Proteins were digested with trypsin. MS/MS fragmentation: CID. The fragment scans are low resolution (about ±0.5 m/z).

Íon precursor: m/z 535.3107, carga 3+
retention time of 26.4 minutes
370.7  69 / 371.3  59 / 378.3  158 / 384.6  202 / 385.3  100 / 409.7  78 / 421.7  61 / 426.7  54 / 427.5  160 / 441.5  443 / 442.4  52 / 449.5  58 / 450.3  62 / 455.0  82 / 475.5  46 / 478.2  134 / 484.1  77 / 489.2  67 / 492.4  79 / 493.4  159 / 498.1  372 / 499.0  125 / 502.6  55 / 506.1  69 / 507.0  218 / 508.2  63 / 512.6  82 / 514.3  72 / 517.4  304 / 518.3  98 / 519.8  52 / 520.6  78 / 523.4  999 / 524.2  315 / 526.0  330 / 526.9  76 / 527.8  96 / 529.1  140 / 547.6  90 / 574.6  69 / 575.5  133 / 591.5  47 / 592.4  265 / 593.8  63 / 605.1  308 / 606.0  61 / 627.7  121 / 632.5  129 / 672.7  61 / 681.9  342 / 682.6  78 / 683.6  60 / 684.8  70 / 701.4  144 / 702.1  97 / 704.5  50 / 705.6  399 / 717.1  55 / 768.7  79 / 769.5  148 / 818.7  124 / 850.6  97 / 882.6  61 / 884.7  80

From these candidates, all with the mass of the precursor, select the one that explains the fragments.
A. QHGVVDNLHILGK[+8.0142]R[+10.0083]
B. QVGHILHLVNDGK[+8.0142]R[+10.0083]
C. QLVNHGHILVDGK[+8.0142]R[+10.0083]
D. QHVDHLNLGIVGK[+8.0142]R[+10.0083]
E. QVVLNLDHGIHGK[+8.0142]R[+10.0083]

Answer: C

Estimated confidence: secure
Interpreted peaks: y3 = 378.3; b8-H2O++ = 441.5; b8++ = 450.3; y8++ = 478.2; y4 = 493.4; b9-H2O++ or y9-H2O++ = 498.1; y9++ or b9++ = 507.0; b10-H2O++ = 547.6; y10++ or y5-NH3 = 575.5; y5 or b5 = 592.4; b11-H2O++ = 605.1; y11++ = 632.5; y12++ = 681.9; y6 = 705.6; y7 = 818.7